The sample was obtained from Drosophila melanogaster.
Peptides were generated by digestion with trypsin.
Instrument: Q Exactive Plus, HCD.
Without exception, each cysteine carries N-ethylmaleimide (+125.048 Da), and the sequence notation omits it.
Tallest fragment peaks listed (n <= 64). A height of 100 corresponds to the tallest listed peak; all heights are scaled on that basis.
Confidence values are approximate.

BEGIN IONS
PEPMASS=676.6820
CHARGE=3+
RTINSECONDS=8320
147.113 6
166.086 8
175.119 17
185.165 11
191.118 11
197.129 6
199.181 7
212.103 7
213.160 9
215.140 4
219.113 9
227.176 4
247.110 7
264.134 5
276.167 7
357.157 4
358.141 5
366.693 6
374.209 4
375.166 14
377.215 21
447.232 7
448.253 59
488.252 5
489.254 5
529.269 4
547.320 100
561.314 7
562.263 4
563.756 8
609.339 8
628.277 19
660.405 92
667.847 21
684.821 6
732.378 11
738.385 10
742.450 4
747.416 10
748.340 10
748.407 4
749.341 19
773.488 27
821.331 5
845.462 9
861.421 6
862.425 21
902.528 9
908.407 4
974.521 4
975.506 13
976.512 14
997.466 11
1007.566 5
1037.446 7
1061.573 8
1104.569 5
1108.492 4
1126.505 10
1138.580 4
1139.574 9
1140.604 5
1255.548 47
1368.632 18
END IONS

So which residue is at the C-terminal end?
That is arginine (R).

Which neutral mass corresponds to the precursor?
A neutral mass of 2027.024 Da follows from (m/z − 1.00728) × 3.

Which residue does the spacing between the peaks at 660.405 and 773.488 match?
The gap equals 113.083 and corresponds to leucine or isoleucine (L/I), which has a residue mass of 113.084.

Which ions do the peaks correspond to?
175.119 y1 | 276.167 y2 | 377.215 y3 | 448.253 y4 | 547.320 y5 | 660.405 y6 | 773.488 y7 | 902.528 y8 | 219.113 b2 | 609.339 b5 | 738.385 b6 | 997.466 b9 | 1126.505 b10 | 563.756 b10²⁺ | 1255.548 b11 | 628.277 b11²⁺ | 1368.632 b12 | 684.821 b12²⁺ | 1108.492 b10-H2O | 191.118 a2 | 185.165 int IV-CO | 199.181 int II-CO | 213.160 int IV | 227.176 int II

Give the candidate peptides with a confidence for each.
1) FAYKVEGSDEEIIVATTR, probability 0.99